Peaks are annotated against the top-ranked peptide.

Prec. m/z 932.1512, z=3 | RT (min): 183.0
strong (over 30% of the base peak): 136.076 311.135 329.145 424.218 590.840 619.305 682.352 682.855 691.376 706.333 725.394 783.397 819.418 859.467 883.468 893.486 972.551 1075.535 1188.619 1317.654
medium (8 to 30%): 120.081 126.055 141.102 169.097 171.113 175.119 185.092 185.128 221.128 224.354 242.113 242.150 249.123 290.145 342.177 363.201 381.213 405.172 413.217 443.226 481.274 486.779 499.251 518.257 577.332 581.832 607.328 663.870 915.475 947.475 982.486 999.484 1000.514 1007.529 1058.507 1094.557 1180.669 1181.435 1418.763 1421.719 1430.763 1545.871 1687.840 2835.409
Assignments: {"706.333": "y6", "972.551": "b10", "1075.535": "y9", "1188.619": "y10", "691.376": "b7", "136.076": "imm. Y", "819.418": "y7", "619.305": "y5", "1317.654": "y11", "859.467": "b9", "405.172": "y3", "290.145": "y2", "499.251": "int(ELQQ)", "947.475": "y8", "518.257": "y4", "1058.507": "y9-NH3", "175.119": "y1", "381.213": "b4", "342.177": "int(GNGL)", "363.201": "b4-H2O", "577.332": "b6"}
Interpretation: PPSVPVNPALYGNGLELQQLSTLDDR at M+1 80%; else PPSVPVNPALYGN[Deamidated]GLELQQLSTLDDR 5%
Protein match: Mediator of RNA polymerase II transcription subunit 13-like (MED13L, Q71F56); Location: 573-598; Protein's organism: Homo sapiens

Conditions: Material from Homo sapiens was analysed. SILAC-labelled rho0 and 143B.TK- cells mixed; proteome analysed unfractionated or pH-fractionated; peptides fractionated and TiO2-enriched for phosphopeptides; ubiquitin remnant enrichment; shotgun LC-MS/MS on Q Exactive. The experiment used HCD for fragmentation.